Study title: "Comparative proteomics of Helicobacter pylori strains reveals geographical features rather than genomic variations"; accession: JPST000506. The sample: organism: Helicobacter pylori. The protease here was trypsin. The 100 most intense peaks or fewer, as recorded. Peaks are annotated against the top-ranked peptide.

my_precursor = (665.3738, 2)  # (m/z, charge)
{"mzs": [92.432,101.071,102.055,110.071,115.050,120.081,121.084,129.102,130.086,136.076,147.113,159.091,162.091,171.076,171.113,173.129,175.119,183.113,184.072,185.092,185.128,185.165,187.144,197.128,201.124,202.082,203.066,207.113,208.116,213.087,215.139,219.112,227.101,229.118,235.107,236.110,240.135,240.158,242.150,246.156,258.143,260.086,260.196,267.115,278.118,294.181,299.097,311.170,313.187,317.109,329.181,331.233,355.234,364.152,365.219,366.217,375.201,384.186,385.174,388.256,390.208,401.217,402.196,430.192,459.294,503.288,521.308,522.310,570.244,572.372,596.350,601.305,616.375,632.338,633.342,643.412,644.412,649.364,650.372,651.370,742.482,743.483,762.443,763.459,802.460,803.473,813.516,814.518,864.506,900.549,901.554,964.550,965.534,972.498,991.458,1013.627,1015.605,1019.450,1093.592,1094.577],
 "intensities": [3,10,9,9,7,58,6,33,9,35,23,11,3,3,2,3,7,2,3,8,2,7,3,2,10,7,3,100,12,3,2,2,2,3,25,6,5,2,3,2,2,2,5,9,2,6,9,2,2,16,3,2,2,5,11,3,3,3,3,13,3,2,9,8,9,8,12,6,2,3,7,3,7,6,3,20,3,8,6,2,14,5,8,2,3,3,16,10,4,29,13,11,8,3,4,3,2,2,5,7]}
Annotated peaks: 115.050 b2+, 129.102 y1-H2O+, 130.086 y1-NH3+, 147.113 y1+, 184.072 b3-H2O+, 202.082 b3+, 240.135 int. SAV-H2O, 242.150 int. AVA, 258.143 int. SAV, 260.086 int. GSD, 260.196 y2+, 299.097 b4-H2O+, 313.187 int. ALAG, 317.109 b4+, 329.181 int. SAVA, 331.233 y3+, 355.234 int. AVAL, 388.256 y4+, 402.196 a5+, 430.192 b5+, 459.294 y5+, 570.244 b7-H2O+, 572.372 y6+, 643.412 y7+, 644.412 y7+ isotope, 742.482 y8+, 743.483 y8+ isotope, 813.516 y9+, 814.518 y9+ isotope, 900.549 y10+, 901.554 y10+ isotope, 1013.627 y11+
Potential peptides:
1) GGSDLSAVALAGALK (0.99)
Elemental formula: C57H100N16O20 | Calculated monoisotopic mass: 1328.7300 Da | Backbone bonds with an ion: 13 of 14 | Protein match: Aspartokinase (lysC, O25827) | Position in protein: 150-164 | Observed mass: 1328.733 Da | Order not shown by the fragments: none
Apparently also in the isolation window: SFETTIQGVAFK, charge 2, m/z 664.35; its peaks: 235.107 b2+, 294.181 y2+, 364.152 b3+, 365.219 y3+, 521.308 y5+, 649.364 y6+, 964.550 y9+, 1093.592 y10+